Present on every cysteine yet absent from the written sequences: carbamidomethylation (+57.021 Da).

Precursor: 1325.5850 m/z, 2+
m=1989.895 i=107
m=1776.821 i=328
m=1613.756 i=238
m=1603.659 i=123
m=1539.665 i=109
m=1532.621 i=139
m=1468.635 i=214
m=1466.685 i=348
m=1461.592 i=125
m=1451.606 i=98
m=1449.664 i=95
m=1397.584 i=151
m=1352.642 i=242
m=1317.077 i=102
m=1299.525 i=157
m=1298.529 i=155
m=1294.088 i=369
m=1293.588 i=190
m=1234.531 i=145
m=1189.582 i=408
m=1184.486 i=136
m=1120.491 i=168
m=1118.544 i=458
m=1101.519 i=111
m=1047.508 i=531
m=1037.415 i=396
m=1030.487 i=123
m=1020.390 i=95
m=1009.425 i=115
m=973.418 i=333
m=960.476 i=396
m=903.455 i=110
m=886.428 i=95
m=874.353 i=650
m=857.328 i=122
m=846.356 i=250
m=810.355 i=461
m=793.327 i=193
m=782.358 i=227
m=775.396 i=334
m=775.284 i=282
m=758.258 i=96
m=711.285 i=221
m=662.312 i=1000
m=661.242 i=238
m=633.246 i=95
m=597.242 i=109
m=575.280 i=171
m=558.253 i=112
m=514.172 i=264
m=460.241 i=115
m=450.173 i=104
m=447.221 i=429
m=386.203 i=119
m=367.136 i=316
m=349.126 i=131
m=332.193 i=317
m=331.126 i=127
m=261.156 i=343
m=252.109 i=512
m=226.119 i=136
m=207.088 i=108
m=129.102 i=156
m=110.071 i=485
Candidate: HNDM(ox)FNVYFNYAASGQISQDANK
Match probability: 0.99
Not ruled out: none found
Mods: oxidation on M4
Molecular formula: C115H164N32O39S
Calculated monoisotopic mass: 2649.1554 Da
Bond coverage: 20 of 22
Stretches of unproven order: H1-N2, N22-K23
Fragment assignments: 261.156 -> y2, 332.193 -> y3, 447.221 -> y4, 575.280 -> y5, 662.312 -> y6, 775.396 -> y7, 903.455 -> y8, 960.476 -> y9, 1047.508 -> y10, 1118.544 -> y11, 1189.582 -> y12, 1352.642 -> y13, 1466.685 -> y14, 1613.756 -> y15, 1776.821 -> y16, 252.109 -> b2, 367.136 -> b3, 514.172 -> b4, 661.242 -> b5, 775.284 -> b6, 874.353 -> b7, 1037.415 -> b8, 1184.486 -> b9, 1298.529 -> b10, 1461.592 -> b11, 1532.621 -> b12, 1603.659 -> b13, 129.102 -> y1-H2O, 558.253 -> y5-NH3, 886.428 -> y8-NH3, 1030.487 -> y10-NH3, 1101.519 -> y11-NH3, 1449.664 -> y14-NH3, 349.126 -> b3-H2O, 450.173 -> b4-CH4SO, 597.242 -> b5-CH4SO, 711.285 -> b6-CH4SO, 758.258 -> b6-NH3, 810.355 -> b7-CH4SO, 857.328 -> b7-NH3, 973.418 -> b8-CH4SO, 1020.390 -> b8-NH3, 1120.491 -> b9-CH4SO, 1234.531 -> b10-CH4SO, 1397.584 -> b11-CH4SO, 1468.635 -> b12-CH4SO, 1539.665 -> b13-CH4SO, 793.327 -> b13-H2O^2, 633.246 -> a5, 846.356 -> a7, 1009.425 -> a8, 1293.588 -> prec-CH4SO^2, 1317.077 -> prec-NH3^2, 331.126 -> int SQD, 386.203 -> int SGQI, 110.071 -> immonium H, 1294.088 -> prec-CH4SO^2 isotope, 1299.525 -> b10 isotope

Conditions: Sample source (organism): Prevotella intermedia ATCC 25611 = DSM 20706. Conditions of this sample: strain: ATCC 25611. Protease used: trypsin. Source instrument: Orbitrap Fusion Lumos.